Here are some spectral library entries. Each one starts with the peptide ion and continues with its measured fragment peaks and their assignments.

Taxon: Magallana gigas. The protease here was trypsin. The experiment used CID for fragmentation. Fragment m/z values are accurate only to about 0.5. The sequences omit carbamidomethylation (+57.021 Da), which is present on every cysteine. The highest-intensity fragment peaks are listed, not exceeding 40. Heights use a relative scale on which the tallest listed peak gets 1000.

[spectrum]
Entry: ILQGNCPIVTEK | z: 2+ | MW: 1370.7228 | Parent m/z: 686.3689
[355.30,53] "b3"
[377.27,291] "y3"
[403.25,66]
[476.29,200] "y4"
[526.23,45] "b5"
[555.88,56]
[563.13,45]
[564.46,481] "y10-H2O^2"
[573.38,1000] "y10^2"
[574.42,50]
[630.02,198] "y11^2"
[637.00,102]
[642.47,70]
[651.39,89]
[653.61,81]
[654.62,50]
[658.57,42]
[668.17,177]
[669.24,277] "b6-NH3"
[670.41,62] "b6-NH3 M+1"
[676.71,103]
[677.61,430] "prec-H2O^2"
[678.41,75]
[802.73,55]
[831.60,45]
[846.42,149] "y7"
[847.36,48] "y7 M+1"
[868.59,46]
[896.40,85] "b8"
[901.48,48]
[960.46,92] "y8"
[978.57,50] "b9-NH3"
[995.56,193] "b9"
[996.60,75] "b9 M+1"
[1017.47,400] "y9"
[1018.48,137] "y9 M+1"
[1096.62,42] "b10"
[1128.49,44] "y10-NH3"
[1145.47,111] "y10"
[1146.56,42] "y10 M+1"
Certainty: near certain

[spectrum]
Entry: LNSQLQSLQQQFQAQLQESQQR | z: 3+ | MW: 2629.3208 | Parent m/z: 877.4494
[518.30,547] "y4"
[647.35,664] "y5"
[648.41,202] "y5 M+1"
[684.35,490] "b6"
[775.39,673] "y6"
[776.48,288] "y6 M+1"
[801.36,367]
[808.27,274] "b14^2"
[809.76,307] "y13^2"
[842.48,946]
[851.60,258]
[859.47,415]
[860.47,471]
[865.40,698]
[866.28,612]
[867.70,324]
[868.68,460]
[888.60,461] "y7"
[920.26,234]
[928.79,717] "b16^2"
[929.60,277]
[930.62,235]
[965.59,253]
[974.23,1000] "y16^2"
[975.06,256]
[988.46,320]
[1012.51,224] "b9"
[1013.53,241]
[1017.56,216]
[1028.72,224]
[1038.32,414] "y17^2"
[1056.87,369]
[1057.71,446]
[1087.61,327] "y9"
[1095.25,259]
[1100.76,287] "b19^2"
[1165.09,302]
[1215.71,222] "y10"
[1228.68,229] "b21^2"
[1268.75,203] "b11"
Certainty: near certain

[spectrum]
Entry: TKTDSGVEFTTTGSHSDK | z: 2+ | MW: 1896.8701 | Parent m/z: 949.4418
[486.37,121] "y4"
[630.38,185] "y6"
[689.46,231] "b7"
[731.45,240] "y7"
[818.48,304] "b8"
[819.57,130] "b8 M+1"
[826.13,155] "y16-H2O^2"
[832.40,213] "y8"
[835.02,400] "y16^2"
[837.57,269]
[867.73,210]
[876.61,1000] "b17^2"
[885.32,255]
[885.96,175]
[900.07,238]
[918.57,162]
[922.94,152]
[927.67,258]
[931.60,815]
[932.46,324]
[933.45,416] "y9"
[934.42,236] "y9 M+1"
[937.73,171]
[940.36,447] "prec-H2O^2"
[941.00,192]
[1066.40,131] "b10"
[1080.49,493] "y10"
[1081.54,125] "y10 M+1"
[1172.46,120]
[1191.62,165] "y11-H2O"
[1209.52,588] "y11"
[1210.50,251] "y11 M+1"
[1221.95,129]
[1285.99,141]
[1365.59,176] "y13"
[1366.76,166] "y13 M+1"
[1452.63,446] "y14"
[1453.71,193] "y14 M+1"
[1549.84,134] "b15"
[1668.79,132] "y16"
Certainty: near certain

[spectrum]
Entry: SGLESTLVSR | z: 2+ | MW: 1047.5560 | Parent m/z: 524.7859
[258.10,139] "b3"
[262.18,366] "y2"
[361.28,424] "y3"
[387.22,343] "b4"
[431.18,101]
[443.97,96]
[447.22,179]
[452.94,377] "y8^2"
[474.30,419] "y4"
[475.30,112] "y4 M+1"
[497.86,143]
[506.64,500]
[507.26,293]
[513.02,139]
[515.56,718]
[516.27,764] "prec-H2O^2"
[575.30,376] "y5 or b6"
[576.31,100]
[587.96,178]
[607.31,107]
[626.42,82]
[636.48,232]
[637.42,124]
[644.51,542]
[645.33,99]
[652.30,119]
[657.95,101]
[662.47,1000] "y6"
[663.37,372] "y6 M+1"
[670.37,128] "b7-H2O"
[671.96,655]
[672.93,266]
[688.30,172] "b7"
[730.45,129]
[746.32,147]
[769.36,114] "b8-H2O"
[787.40,277] "b8"
[791.42,602] "y7"
[792.39,233] "y7 M+1"
[861.39,203]
Certainty: near certain

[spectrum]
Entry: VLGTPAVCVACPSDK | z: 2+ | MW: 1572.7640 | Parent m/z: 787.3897
[371.29,132] "b4"
[446.26,278] "y4"
[565.20,76]
[602.46,627] "y11^2"
[606.26,195] "y5"
[620.35,99] "b7-H2O"
[653.07,85] "y12^2"
[672.58,237]
[677.38,95] "y6"
[681.49,175] "y13^2"
[687.61,151]
[719.83,118]
[728.36,188]
[738.13,133] "y14^2"
[743.12,74]
[748.48,67]
[754.16,166]
[760.83,88]
[767.13,69]
[769.20,163]
[770.09,133]
[771.62,122]
[776.39,146] "y7"
[778.26,639] "prec-H2O^2"
[778.90,370]
[841.36,148]
[936.40,309] "y8"
[937.32,161] "y8 M+1"
[950.52,77] "b10-H2O"
[967.32,102]
[968.54,76] "b10"
[990.74,67]
[1035.43,121] "y9"
[1041.45,97]
[1110.56,127] "b11-H2O"
[1111.52,78]
[1128.51,101] "b11"
[1203.53,1000] "y11"
[1204.53,514] "y11 M+1"
[1361.64,113] "y13"
Certainty: near certain

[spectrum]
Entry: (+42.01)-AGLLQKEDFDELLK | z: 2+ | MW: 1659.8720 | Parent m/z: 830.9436
[284.20,411] "b3"
[397.36,220] "b4"
[502.31,629] "y4"
[624.04,203]
[689.59,469] "y11^2"
[764.37,706] "y6"
[765.40,361] "y6 M+1"
[767.66,347]
[774.51,668] "y13^2"
[782.48,352] "b7"
[783.55,194] "b7 M+1"
[795.44,206]
[812.47,288]
[813.44,313]
[818.40,202]
[819.19,430]
[820.06,193]
[821.18,301]
[822.11,474] "prec-H2O^2"
[879.41,420] "y7"
[897.47,546] "b8"
[898.45,291] "b8 M+1"
[958.56,195]
[990.21,284]
[1008.41,875] "y8"
[1009.42,471] "y8 M+1"
[1045.50,224]
[1074.62,230]
[1136.48,1000] "y9"
[1137.52,541] "y9 M+1"
[1159.51,775] "b10"
[1160.55,263] "b10 M+1"
[1247.54,319]
[1248.62,219]
[1264.57,267] "y10"
[1265.62,260] "y10 M+1"
[1288.53,511] "b11"
[1289.54,227] "b11 M+1"
[1377.66,233] "y11"
[1402.67,195]
Certainty: near certain